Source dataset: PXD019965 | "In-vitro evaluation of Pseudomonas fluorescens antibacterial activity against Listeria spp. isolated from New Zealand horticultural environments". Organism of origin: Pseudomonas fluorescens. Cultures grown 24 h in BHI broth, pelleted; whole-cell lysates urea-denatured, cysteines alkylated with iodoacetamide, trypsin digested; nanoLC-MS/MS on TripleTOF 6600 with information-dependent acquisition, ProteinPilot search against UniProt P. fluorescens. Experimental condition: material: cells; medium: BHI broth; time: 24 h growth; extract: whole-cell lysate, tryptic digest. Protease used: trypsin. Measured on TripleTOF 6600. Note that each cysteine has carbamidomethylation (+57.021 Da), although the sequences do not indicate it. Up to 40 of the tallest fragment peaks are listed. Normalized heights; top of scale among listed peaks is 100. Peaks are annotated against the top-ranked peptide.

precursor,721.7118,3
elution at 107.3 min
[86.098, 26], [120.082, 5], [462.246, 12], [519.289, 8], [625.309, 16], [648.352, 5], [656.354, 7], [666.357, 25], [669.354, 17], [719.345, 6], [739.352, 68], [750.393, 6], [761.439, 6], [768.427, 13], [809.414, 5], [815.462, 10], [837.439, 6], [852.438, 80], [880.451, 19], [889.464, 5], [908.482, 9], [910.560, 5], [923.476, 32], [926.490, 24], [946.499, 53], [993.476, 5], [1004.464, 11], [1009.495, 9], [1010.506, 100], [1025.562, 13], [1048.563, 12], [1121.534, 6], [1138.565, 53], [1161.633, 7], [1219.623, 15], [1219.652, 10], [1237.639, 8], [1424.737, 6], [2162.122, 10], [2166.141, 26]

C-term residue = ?
R (arginine).

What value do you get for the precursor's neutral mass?
Multiplying (m/z − 1.00728) by 3 gives a neutral mass of 2162.114 Da.

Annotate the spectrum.
- 462.25: y3
- 625.31: y4
- 739.35: y5
- 852.44: y6
- 923.48: y7
- 1010.51: y8
- 1138.57: y9
- 1237.64: y10
- 669.35: b7
- 768.43: b8
- 926.49: b10
- 1025.56: b11
- 993.48: y8-NH3
- 1121.53: y9-NH3
- 1219.62: y10-H2O
- 837.44: b9-H2O
- 908.48: b10-H2O
- 86.10: imm L/I

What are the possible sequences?
* IAQGEGLVSAVQSALNYTWR	very high

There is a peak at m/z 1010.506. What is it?
The ion observed at m/z 1010.506 is y8. It represents the last 8 residues (SALNYTWR), charge 1+.

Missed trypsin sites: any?
None.